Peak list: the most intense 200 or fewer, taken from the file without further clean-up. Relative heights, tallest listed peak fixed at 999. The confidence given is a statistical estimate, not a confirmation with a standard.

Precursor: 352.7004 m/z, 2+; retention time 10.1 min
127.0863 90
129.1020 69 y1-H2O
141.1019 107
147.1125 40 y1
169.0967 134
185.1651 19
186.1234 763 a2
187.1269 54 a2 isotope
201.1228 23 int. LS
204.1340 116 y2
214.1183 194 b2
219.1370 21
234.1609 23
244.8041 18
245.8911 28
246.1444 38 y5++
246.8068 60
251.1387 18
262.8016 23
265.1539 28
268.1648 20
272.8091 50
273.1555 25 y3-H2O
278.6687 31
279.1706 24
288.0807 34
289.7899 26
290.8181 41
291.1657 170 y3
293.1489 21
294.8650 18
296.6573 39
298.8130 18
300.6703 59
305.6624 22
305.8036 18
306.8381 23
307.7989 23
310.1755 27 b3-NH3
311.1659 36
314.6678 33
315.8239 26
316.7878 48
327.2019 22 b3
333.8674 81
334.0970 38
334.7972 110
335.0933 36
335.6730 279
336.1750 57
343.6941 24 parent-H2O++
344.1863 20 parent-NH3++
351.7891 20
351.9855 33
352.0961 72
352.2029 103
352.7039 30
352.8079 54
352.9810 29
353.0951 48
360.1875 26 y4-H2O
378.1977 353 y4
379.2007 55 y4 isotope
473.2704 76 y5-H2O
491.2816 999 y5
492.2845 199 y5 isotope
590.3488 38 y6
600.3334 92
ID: NVLSSGK (near certain)
Calculated mass: 703.3865 Da; Error: -0.3 ppm; Taxon: Escherichia coli; Order taken from the database: none

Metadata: The sample was sourced from Escherichia coli. Cleaved with trypsin. These spectra were measured on Orbitrap Astral.